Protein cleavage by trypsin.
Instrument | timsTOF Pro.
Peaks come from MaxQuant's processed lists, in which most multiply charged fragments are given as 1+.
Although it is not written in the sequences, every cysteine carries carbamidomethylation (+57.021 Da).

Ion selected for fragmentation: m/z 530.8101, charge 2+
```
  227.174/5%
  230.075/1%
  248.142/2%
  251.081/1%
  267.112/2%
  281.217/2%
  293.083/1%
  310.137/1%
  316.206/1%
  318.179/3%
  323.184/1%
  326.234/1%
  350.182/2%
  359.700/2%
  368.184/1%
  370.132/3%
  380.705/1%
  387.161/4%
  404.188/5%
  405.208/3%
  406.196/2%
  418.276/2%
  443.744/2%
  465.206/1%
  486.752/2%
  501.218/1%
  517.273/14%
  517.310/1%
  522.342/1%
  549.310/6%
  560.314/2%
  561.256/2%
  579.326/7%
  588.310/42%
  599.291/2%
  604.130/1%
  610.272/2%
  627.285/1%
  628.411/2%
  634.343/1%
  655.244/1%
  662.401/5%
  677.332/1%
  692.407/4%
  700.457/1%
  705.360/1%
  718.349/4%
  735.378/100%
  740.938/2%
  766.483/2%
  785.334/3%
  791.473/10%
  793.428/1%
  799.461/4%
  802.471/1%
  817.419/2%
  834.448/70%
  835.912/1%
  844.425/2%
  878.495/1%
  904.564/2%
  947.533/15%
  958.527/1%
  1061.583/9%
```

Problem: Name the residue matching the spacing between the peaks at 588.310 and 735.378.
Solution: Spacing 147.068 -> phenylalanine (F), residue mass 147.068.

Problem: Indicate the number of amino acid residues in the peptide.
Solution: 9 residues.

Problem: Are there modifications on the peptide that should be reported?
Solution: Modifications to report: none.

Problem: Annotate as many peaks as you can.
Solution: {"735.378": "y_6", "834.448": "y_7", "588.310": "y_5", "947.533": "y_8", "517.273": "y_4", "227.174": "b_2", "404.188": "y_3", "718.349": "y_6-NH3", "387.161": "y_3-NH3", "318.179": "internal VFA", "817.419": "y_7-NH3"}

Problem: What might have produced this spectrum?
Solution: LLVFAINDR
Estimated probability: 99%